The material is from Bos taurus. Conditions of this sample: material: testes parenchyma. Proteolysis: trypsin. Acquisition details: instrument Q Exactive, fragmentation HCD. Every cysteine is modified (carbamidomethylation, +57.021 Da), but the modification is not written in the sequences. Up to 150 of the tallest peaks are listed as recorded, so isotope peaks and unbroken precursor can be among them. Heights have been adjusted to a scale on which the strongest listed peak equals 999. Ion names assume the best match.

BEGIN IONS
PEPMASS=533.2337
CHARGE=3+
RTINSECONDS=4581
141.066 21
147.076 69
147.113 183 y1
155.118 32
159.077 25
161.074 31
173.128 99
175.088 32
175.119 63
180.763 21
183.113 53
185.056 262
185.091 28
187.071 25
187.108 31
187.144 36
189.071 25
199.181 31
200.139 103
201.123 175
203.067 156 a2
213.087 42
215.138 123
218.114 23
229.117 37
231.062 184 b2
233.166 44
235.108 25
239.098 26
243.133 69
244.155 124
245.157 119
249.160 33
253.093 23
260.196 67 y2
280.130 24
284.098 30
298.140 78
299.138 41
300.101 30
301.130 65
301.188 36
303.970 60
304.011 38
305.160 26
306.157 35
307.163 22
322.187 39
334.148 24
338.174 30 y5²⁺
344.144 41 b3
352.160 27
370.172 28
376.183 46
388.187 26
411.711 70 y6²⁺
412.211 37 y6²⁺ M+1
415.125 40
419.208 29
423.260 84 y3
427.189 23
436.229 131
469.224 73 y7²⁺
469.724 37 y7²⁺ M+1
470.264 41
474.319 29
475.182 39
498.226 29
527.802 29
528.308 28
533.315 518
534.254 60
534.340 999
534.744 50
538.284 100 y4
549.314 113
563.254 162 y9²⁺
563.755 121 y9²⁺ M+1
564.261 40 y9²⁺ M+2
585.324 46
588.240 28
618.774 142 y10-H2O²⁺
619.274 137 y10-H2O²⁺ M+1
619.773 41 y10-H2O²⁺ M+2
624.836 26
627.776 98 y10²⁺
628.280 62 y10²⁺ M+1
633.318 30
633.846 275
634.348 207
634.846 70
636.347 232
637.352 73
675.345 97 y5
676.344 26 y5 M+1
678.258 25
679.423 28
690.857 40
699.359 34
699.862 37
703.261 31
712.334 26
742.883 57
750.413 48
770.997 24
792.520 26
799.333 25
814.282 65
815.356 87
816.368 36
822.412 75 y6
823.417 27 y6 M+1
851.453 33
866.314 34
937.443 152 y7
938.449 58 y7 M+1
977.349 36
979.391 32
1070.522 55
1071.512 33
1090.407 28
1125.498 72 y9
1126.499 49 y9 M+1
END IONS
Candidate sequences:
1. DDLEGMDFHDYLK	confident, 99%
Mods: none
Monoisotopic mass: 1596.6766 Da
Precursor error: +1.7 ppm
Explained intensity: 27%
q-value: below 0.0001
From protein: AIG1-type G domain-containing protein (LOC768255, A0A3Q1MAF9)
Precursor neutral mass: 1596.679 Da
Probably co-isolated: NLYHSEAFSINFR, 3+, precursor 533.26. Ions: y1 175.119, y2 322.187, y3 436.229, y4 549.314, y5 636.347, y9 1070.522